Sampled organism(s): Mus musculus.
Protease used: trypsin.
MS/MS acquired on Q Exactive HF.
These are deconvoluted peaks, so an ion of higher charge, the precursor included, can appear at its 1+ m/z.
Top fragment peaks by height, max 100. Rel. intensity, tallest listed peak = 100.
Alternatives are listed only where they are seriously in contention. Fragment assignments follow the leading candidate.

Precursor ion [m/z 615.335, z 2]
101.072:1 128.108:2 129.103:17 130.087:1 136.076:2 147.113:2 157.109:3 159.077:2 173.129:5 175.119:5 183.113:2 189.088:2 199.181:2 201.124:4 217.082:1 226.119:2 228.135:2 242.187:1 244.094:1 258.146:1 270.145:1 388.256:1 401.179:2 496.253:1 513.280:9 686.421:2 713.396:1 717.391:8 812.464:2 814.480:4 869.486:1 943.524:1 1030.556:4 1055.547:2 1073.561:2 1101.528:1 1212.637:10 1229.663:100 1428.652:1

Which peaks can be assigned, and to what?
175.12 y1 | 717.39 y6 | 1073.56 y9 | 513.28 b4 | 713.40 b6 | 812.46 b7 | 869.49 b8 | 1055.55 b9 | 157.11 y1-H2O | 401.18 y3-NH3 | 496.25 b4-NH3 | 1229.66 parent | 101.07 immonium Q

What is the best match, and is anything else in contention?
RQLDSIVGE[Carbamidomethyl]R
Probability correct: 90%